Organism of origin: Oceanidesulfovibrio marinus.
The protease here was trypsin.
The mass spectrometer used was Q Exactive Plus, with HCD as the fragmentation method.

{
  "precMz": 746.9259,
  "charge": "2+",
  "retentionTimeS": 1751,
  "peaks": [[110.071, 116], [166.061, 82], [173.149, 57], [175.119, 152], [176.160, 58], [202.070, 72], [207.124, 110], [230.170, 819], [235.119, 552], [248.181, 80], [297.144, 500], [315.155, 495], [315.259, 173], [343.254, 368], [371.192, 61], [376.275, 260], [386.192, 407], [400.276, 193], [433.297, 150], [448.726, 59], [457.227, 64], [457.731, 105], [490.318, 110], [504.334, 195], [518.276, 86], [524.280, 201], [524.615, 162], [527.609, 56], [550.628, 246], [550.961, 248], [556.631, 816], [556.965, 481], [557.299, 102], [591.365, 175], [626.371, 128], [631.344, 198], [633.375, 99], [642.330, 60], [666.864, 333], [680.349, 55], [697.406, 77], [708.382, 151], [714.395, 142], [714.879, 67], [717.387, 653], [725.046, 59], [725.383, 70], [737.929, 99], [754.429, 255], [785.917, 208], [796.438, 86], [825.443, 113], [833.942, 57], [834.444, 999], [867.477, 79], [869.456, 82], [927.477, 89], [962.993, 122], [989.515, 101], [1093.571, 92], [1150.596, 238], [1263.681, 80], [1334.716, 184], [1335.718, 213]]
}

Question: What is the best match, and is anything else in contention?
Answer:
#1 (tmt)-LGPEAYEAGK(tmt) (99%)

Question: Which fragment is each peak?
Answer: 230.170 whole tag, 343.254 b_1, 376.275 y_1, 1150.596 y_9, 504.334 y_3, 400.276 b_2, 315.259 a_1, 433.297 y_2, 626.371 b_4, 989.515 b_7, 633.375 y_4, 1093.571 y_8, 796.438 y_5, 867.477 y_6, 697.406 b_5

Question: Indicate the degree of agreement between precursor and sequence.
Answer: We calculate m/z 746.9242, so the error is +2.2 ppm.